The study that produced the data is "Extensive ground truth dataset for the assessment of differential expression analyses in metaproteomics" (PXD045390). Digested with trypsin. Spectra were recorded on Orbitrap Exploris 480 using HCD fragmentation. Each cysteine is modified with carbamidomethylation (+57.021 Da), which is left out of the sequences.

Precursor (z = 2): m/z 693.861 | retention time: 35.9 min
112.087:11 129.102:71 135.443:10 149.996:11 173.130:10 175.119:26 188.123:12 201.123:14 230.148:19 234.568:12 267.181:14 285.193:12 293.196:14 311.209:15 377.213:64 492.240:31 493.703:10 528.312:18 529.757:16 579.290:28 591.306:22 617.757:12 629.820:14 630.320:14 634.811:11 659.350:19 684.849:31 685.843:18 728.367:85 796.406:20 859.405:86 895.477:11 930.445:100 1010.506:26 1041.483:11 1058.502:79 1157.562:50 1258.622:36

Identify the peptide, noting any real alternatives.
KTVQAMHVDTTR
P(correct): 0.99

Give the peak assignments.
  930.45 y8
  859.41 y7
  728.37 y6
  1058.50 y9
  377.21 y3
  1157.56 y10
  1258.62 y11
  492.24 y4
  684.85 parent-H2O 2+
  579.29 y10 2+
  1010.51 b9
  175.12 y1
  591.31 y5
  796.41 b7
  659.35 b6
  230.15 b2
  528.31 b5
  529.76 y9 2+
  311.21 b3-H2O
  630.32 y11 2+ iso1
  629.82 y11 2+
  201.12 TV internal
  895.48 b8
  112.09 R-NH3 immonium
  1041.48 y9-NH3
  173.13 TV-CO internal

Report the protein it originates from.
Capsule polysaccharide export protein (pssN, Q1MD26, Rhizobium johnstonii), residues 334 to 345; number of other genes with the same peptide: 8.

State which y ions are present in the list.
y1, y3, y4, y5, y6, y7, y8, y9, y10 and y11.

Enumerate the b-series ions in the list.
b2, b5, b6, b7, b8 and b9.